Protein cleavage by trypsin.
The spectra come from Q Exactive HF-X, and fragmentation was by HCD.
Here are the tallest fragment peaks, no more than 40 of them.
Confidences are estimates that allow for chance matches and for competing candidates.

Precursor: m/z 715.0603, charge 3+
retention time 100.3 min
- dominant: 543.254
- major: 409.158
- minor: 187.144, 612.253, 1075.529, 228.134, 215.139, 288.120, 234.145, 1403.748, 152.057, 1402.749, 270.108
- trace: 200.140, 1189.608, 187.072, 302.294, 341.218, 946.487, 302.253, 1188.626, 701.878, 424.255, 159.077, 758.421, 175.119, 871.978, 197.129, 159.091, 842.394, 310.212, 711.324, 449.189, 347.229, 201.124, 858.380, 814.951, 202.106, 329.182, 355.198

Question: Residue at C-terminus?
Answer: K (lysine).

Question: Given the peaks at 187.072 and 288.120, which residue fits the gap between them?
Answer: Gap of 101.048 observed, consistent with residue mass 101.048 for threonine (T).

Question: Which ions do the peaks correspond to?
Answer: 1075.529 is y9 | 288.120 is b3 | 234.145 is y2 | 1403.748 is y12 isotope | 1402.749 is y12 | 270.108 is b3-18 | 187.072 is b2 | 341.218 is internal LNL | 946.487 is y8 | 1188.626 is y10 | 701.878 is y12(2+) | 159.077 is a2 | 758.421 is y13(2+) | 871.978 is y15(2+) | 347.229 is y3 | 814.951 is y14(2+) | 329.182 is internal TLN

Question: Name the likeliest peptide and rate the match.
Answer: ADTLNLITLLESDHLFISK [high]

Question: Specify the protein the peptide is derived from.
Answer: Large ribosomal subunit protein uL4c (rpl4, D1J751), residues 202 to 220.

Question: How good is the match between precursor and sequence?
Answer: Calc. m/z 715.0597, error +0.9 ppm.